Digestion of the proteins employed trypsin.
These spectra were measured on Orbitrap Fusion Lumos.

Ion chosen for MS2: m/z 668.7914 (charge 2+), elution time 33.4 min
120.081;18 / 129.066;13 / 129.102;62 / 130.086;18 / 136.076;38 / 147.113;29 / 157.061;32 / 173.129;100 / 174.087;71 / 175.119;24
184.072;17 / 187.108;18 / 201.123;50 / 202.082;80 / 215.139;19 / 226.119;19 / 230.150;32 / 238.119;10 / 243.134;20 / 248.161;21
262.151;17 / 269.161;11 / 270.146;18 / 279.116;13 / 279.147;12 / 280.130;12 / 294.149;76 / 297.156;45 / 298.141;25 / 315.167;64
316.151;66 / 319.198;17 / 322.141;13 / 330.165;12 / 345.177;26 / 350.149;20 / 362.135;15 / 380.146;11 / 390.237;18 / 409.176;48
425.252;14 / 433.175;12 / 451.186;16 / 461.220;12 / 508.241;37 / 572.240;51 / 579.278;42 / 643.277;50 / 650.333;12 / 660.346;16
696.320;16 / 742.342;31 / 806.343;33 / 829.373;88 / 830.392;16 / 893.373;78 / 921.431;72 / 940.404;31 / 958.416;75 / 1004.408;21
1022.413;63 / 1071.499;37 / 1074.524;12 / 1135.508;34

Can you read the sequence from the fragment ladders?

Precursor m/z = 668.7914, charge = 2+, neutral mass = 1335.568 Da.

The y-ion series, read from the C-terminus, with a start of 19.018 (water plus a proton):
y1 147.113: +128.095 = K
y2 294.149: +147.036 = M(+15.99)
y3 409.176: +115.027 = a gap consistent with D
y4 572.240: +163.064 = Y
y5 643.277: +71.037 = A
y6 806.343: +163.066 = Y
y7 893.373: +87.030 = S
y8 1022.413: +129.040 = E
y9 1135.508: +113.095 = L/I
How far from the last y ion to MH+? 201.07 = maybe N + S; order not shown

Here is the b series, read from the N-terminus and starting from a proton (1.007):
b2 202.082: +201.075 = maybe N + S; order not shown
b3 315.167: +113.085 = L/I

What the steps support is [201.075]LESYAY[115.027]M[Oxidation]K; they leave the rest open. I and L are not distinguished.

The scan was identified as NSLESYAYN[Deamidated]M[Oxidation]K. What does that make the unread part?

NS accounts for the 201.075 gap (calc. 201.075).
N[Deamidated] accounts for the 115.027 gap (calc. 115.027).
Calculated mass 1335.565 Da; observed 1335.568 Da.

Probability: 99%
Peak assignments: 129.102 -> y1-H2O; 130.086 -> y1-NH3; 136.076 -> immonium Y; 147.113 -> y1; 173.129 -> int SL-CO; 174.087 -> a2; 184.072 -> b2-H2O; 201.123 -> int SL; 202.082 -> b2; 215.139 -> int LE-CO; 230.150 -> y2-CH4SO; 243.134 -> int LE; 294.149 -> y2; 297.156 -> b3-H2O; 298.141 -> b3-NH3; 315.167 -> b3; 322.141 -> y5 2+; 330.165 -> int SLE; 345.177 -> y3-CH4SO; 362.135 -> int ESY-H2O; 380.146 -> int ESY; 409.176 -> y3; 451.186 -> int ESYA; 508.241 -> y4-CH4SO; 572.240 -> y4; 579.278 -> y5-CH4SO; 643.277 -> y5; 742.342 -> y6-CH4SO; 806.343 -> y6; 829.373 -> y7-CH4SO; 893.373 -> y7; 958.416 -> y8-CH4SO; 1004.408 -> y8-H2O; 1022.413 -> y8; 1071.499 -> y9-CH4SO; 1135.508 -> y9